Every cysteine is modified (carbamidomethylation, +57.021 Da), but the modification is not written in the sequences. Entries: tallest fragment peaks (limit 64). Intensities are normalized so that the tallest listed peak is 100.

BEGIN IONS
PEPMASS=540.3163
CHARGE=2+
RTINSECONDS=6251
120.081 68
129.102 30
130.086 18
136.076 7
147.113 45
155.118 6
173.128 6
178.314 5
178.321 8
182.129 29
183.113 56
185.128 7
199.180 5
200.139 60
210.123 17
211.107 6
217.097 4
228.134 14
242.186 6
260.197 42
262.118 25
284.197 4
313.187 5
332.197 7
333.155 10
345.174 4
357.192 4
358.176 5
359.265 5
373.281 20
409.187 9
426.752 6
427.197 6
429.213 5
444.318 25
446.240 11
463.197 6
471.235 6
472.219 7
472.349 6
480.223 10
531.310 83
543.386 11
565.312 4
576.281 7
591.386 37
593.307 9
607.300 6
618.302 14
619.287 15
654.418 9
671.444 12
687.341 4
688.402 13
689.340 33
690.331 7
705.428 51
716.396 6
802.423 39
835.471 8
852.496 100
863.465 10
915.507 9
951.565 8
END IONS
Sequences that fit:
  QVFNFALLK | 75%
  QVFNFALIK | 25%
Precursor neutral mass: 1078.618 Da
Explained peaks (first sequence): [(852.496, "y7"), (531.310, "prec-H2O²⁺"), (120.081, "F immonium"), (200.139, "a2"), (705.428, "y6"), (147.113, "y1"), (260.197, "y2"), (802.423, "b7-H2O"), (591.386, "y5"), (689.340, "b6-H2O"), (129.102, "y1-H2O"), (262.118, "internal FN"), (444.318, "y4"), (373.281, "y3"), (130.086, "y1-NH3"), (210.123, "b2-H2O"), (619.287, "b5-NH3"), (618.302, "b5-H2O"), (228.134, "b2"), (688.402, "y6-NH3"), (446.240, "internal NFAL"), (480.223, "internal FNFA"), (333.155, "internal NFA"), (409.187, "internal FNF"), (915.507, "b8-H2O"), (835.471, "y7-NH3"), (951.565, "y8"), (332.197, "internal FAL"), (690.331, "b6-NH3"), (472.219, "b4-NH3"), (185.128, "internal AL"), (242.186, "y2-H2O"), (426.752, "y7²⁺"), (211.107, "b2-NH3"), (471.235, "b4-H2O"), (358.176, "b3-NH3"), (357.192, "b3-H2O")]
Likely also present: KYDFSKPYTVSGIQALVLK, charge 4, m/z 540.05; its peaks: y3 359.265, y4 472.349, y5 543.386, y6 671.444

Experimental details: Sample details: organism: Homo sapiens; method: Orbitrap Fusion Lumos, trypsin digest, EThcD. Digestion protease: trypsin. Dissociation method: HCD.